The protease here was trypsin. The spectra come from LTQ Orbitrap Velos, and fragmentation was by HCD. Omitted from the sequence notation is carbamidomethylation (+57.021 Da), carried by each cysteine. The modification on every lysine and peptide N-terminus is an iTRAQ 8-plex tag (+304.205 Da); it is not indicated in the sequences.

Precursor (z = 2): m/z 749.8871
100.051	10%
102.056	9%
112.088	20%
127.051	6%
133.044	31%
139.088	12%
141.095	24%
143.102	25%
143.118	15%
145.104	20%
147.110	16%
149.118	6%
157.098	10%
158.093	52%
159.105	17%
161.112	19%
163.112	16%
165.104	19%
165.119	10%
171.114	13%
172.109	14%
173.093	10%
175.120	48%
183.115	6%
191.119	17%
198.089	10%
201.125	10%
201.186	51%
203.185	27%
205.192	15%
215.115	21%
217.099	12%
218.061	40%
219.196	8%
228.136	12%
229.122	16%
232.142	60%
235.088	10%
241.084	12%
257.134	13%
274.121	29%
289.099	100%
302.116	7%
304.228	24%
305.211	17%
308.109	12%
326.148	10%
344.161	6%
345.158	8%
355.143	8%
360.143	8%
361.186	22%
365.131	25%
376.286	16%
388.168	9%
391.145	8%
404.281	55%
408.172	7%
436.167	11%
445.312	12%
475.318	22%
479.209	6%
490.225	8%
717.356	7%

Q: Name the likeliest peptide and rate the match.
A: VAFCGAVEEGR
Est. probability: 0.99

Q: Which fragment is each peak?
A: 175.120 (y1); 232.142 (y2); 361.186 (y3); 490.225 (y4); 717.356 (y7); 404.281 (b1); 475.318 (b2); 158.093 (y1-NH3); 215.115 (y2-NH3); 344.161 (y3-NH3); 376.286 (a1); 228.136 (internal GAV); 289.099 (internal CGA); 365.131 (internal FCG); 388.168 (internal CGAV); 436.167 (internal AFCG); 102.056 (immonium E); 112.088 (immonium R-NH3); 133.044 (immonium C(cam)); 305.211 (tag ion)

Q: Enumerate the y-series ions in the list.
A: y1, y2, y3, y4 and y7.

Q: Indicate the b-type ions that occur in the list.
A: b1 and b2.

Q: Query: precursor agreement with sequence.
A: The error is +2.9 ppm relative to the theoretical m/z of 749.8849.